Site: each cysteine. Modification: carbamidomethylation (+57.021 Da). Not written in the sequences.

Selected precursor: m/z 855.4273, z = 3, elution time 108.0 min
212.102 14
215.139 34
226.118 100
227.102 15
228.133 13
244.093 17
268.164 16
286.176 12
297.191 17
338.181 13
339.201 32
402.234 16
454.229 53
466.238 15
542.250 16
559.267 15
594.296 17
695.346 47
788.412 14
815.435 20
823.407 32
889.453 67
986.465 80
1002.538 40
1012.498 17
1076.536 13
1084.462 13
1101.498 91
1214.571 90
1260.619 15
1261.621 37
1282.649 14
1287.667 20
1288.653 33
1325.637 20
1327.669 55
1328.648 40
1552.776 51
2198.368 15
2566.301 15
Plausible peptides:
1) QSELTPGGIEPQILDYQTQQYR (99%)
PTMs: none
Formula: C112H174N30O39
Precursor mass error: +1.8 ppm
Bond coverage: 11 of 21
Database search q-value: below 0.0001
Taxon: Mytilus edulis
Neutral mass: 2563.260 Da
Order not shown by the fragments: Q1-T5, P6-E10, P11-Q12, Y21-R22
Identified fragments: 338.181 = y2; 466.238 = y3; 594.296 = y4; 695.346 = y5; 823.407 = y6; 986.465 = y7; 1101.498 = y8; 1214.571 = y9; 1327.669 = y10; 1552.776 = y12; 559.267 = b5; 1012.498 = b10; 1084.462 = y8-NH3; 889.453 = y14-NH3²⁺; 542.250 = b5-NH3; 212.102 = internal-PGG; 215.139 = internal-LT; 226.118 = internal-PQ; 227.102 = internal-EP; 228.133 = internal-GGI; 339.201 = internal-PQI; 454.229 = internal-PGGIE

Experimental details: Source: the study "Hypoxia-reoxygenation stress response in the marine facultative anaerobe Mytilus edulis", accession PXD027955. Species of origin: Mytilus edulis. Sample conditions: material: digestive gland mitochondria; extract: phosphoprotein enrichment; treatment: hypoxia-reoxygenation (10 min anoxia, 15 min reoxygenation). The digesting enzyme was trypsin. Spectrometer: Q Exactive.